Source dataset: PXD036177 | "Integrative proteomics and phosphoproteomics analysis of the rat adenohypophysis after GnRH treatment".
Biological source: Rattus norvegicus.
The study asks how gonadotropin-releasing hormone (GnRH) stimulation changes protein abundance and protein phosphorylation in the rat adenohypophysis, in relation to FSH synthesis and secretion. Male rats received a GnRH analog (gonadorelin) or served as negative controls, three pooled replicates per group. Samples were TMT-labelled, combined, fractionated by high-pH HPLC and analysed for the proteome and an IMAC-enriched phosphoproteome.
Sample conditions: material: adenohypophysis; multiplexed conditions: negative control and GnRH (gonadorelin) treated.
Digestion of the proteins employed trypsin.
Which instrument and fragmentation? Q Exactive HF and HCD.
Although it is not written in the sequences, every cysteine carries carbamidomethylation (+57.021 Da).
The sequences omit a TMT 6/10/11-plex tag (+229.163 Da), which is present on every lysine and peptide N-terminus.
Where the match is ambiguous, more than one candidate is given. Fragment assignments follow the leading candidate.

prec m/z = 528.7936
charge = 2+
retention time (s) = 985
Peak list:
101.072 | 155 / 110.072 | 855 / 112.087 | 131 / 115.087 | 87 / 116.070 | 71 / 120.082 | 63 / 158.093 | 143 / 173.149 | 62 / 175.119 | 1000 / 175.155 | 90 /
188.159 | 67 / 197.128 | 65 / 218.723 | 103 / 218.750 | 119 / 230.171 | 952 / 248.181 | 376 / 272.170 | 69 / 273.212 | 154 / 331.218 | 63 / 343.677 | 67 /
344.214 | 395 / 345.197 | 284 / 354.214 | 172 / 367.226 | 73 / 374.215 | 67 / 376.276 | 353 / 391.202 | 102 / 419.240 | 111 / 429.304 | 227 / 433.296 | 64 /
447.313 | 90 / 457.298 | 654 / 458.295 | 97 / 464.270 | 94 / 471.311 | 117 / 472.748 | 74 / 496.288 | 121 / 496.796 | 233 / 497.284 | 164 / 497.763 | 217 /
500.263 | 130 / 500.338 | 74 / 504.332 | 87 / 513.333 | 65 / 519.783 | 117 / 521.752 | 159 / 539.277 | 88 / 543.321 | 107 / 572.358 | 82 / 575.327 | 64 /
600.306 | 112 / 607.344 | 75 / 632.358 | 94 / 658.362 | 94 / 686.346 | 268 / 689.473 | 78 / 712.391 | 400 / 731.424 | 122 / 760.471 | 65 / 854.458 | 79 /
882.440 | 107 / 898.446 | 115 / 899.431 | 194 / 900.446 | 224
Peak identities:
  175.119 y1
  575.327 y5
  712.391 y6
  345.197 b1
  539.277 b3
  686.346 b4
  343.677 b4²⁺
  158.093 y1-NH3
  354.214 y3-NH3
  519.783 precursor-H2O²⁺
  110.072 imm(H)
  112.087 imm(R-NH3)
  120.082 imm(F)
  230.171 tag ion
Best candidate: DHGFPVR
Assignment confidence: confident
Mods: only the fixed ones
Precursor error: +1.1 ppm
Intensity explained: 40%
Bonds covered: 5 of 6
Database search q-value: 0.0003
Protein: Sulfite oxidase, mitochondrial (Suox, Q07116)
Location: 361-367
Neutral mass: 1055.573 Da
Order not fixed by the main ion series: P5-V6